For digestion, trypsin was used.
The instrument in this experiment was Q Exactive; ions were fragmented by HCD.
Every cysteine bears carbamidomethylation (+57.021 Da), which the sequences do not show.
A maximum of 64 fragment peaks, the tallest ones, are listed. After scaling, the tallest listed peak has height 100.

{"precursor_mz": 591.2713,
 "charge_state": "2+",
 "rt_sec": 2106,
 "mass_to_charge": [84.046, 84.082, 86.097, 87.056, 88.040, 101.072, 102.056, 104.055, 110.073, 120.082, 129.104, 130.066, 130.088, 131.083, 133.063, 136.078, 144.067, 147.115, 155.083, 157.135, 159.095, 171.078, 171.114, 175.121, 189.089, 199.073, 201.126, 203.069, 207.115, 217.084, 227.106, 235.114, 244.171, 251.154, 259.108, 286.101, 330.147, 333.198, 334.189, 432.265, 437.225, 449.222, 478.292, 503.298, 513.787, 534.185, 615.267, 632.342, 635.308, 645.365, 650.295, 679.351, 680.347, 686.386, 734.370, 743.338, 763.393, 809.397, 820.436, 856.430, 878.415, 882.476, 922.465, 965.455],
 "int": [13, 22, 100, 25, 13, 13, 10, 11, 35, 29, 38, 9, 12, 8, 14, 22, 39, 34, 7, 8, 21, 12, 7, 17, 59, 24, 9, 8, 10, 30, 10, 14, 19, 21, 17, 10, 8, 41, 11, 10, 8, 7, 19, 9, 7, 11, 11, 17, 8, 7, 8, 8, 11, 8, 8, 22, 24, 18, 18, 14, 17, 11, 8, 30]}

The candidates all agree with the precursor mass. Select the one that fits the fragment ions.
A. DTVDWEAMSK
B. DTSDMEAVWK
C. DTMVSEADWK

Answer: B

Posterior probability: 99%
Peak annotations: [(147.115, "y1"), (333.198, "y2"), (432.265, "y3"), (503.298, "y4"), (632.342, "y5"), (763.393, "y6"), (878.415, "y7"), (965.455, "y8"), (217.084, "b2"), (129.104, "y1-H2O"), (130.088, "y1-NH3"), (199.073, "b2-H2O"), (286.101, "b3-H2O"), (88.040, "a1"), (189.089, "a2"), (84.046, "immonium E-H2O"), (84.082, "immonium K-NH3"), (102.056, "immonium E"), (104.055, "immonium M"), (159.095, "immonium W")]